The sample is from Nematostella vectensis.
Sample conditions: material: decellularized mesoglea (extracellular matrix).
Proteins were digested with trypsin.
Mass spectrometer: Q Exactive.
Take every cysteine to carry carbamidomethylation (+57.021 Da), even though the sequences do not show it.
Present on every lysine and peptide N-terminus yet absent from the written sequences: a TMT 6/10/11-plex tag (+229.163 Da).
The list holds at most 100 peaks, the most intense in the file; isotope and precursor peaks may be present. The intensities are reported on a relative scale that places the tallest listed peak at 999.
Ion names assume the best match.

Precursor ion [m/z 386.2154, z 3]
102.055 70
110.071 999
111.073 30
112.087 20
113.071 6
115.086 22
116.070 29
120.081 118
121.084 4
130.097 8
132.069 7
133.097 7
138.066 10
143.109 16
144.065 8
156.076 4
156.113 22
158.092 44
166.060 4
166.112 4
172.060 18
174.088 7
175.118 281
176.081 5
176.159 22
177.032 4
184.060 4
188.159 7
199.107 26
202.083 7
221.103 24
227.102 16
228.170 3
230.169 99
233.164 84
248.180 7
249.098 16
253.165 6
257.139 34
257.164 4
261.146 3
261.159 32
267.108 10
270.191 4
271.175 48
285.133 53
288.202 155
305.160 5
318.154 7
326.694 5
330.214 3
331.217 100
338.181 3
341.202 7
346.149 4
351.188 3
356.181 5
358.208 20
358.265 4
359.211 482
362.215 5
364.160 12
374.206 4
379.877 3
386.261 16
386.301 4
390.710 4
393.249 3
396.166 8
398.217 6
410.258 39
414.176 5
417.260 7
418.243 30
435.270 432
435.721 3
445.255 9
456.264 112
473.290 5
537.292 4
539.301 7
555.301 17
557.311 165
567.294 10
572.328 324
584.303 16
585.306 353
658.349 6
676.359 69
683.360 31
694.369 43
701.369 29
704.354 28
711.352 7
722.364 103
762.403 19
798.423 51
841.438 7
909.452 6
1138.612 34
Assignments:
mz,ion
102.055,imm E
110.071,imm H
111.073,imm H 13C
112.087,imm R-NH3
120.081,imm F
121.084,imm F 13C
158.092,y1-NH3
175.118,y1
199.107,int(PE-CO)
227.102,int(PE)
230.169,tag ion
233.164,int(FL-CO)
249.098,int(EH-H2O)
257.139,int(HF-CO)
261.159,int(FL)
267.108,int(EH)
270.191,y2-H2O
271.175,y2-NH3
285.133,int(HF)
288.202,y2
331.217,a1
346.149,int(PEH-H2O)
351.188,y5(2+)
359.211,b1
364.160,int(PEH)
390.710,y6-H2O(2+)
396.166,int(EHF-H2O)
398.217,int(HFL)
414.176,int(EHF)
417.260,y3-H2O
418.243,y3-NH3
435.270,y3
456.264,b2
555.301,y4-NH3
557.311,a3
567.294,b3-H2O
572.328,y4
585.306,b3
683.360,y5-H2O
694.369,a4
701.369,y5
704.354,b4-H2O
722.364,b4
798.423,y6
Suggested sequence: EPEHFLR, almost certain
PTMs: only the fixed ones
Chemical formula: C50[13C]4H82N13[15N]O14
Calculated mass: 1155.6239 Da
Share of listed intensity explained: 88%
Observed mass: 1155.624 Da
Residues whose order the peaks leave open: none